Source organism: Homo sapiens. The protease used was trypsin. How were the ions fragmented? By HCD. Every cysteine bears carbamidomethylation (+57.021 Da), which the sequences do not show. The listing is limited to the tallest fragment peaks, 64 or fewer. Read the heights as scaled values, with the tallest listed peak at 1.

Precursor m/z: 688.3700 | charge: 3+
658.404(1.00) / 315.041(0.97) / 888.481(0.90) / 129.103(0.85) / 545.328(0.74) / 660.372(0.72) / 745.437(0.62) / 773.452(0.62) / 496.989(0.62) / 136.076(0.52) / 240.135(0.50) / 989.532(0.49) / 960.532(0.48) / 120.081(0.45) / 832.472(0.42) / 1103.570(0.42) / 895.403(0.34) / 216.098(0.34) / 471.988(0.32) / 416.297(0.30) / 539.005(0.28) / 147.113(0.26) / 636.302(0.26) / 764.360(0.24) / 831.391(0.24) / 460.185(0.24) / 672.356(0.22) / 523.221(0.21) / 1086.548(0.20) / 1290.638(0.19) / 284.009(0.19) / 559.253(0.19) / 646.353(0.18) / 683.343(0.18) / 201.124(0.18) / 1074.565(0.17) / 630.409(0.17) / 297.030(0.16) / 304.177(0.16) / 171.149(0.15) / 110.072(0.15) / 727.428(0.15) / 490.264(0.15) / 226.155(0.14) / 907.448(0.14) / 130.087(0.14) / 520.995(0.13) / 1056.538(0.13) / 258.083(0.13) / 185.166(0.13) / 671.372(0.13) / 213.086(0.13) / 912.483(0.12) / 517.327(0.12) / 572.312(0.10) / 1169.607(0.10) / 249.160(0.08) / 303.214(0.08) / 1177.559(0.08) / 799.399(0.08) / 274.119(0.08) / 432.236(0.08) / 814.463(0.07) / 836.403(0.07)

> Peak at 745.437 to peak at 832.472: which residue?
With a residue mass of 87.032, serine (S) matches the gap of 87.035.

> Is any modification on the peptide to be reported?
No, nothing to report.

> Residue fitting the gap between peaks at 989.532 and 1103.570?
The spacing of 114.038 matches asparagine (N), whose residue mass is 114.043.

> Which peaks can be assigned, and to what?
[(147.113, "y1 +K"), (303.214, "y2 +R"), (416.297, "y3 +L"), (660.372, "y5 +DE"), (773.452, "y6 +L"), (888.481, "y7 +D"), (989.532, "y8 +T"), (1103.570, "y9 +N"), (304.177, "b2 +FR"), (432.236, "b3 +Q"), (658.404, "b5 +LL"), (745.437, "b6 +S"), (832.472, "b7 +S"), (960.532, "b8 +Q"), (1074.565, "b9 +N"), (1290.638, "b11 +TD"), (129.103, "y1-H2O"), (130.087, "y1-NH3"), (1086.548, "y9-NH3"), (727.428, "b6-H2O"), (814.463, "b7-H2O"), (630.409, "a5"), (201.124, "int. LS"), (216.098, "int. SQ"), (120.081, "F immonium")]

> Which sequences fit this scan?
FRQLLSSQNTDLDELRK, almost certain

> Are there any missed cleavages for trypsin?
Total missed: 2 (after R2 and R16).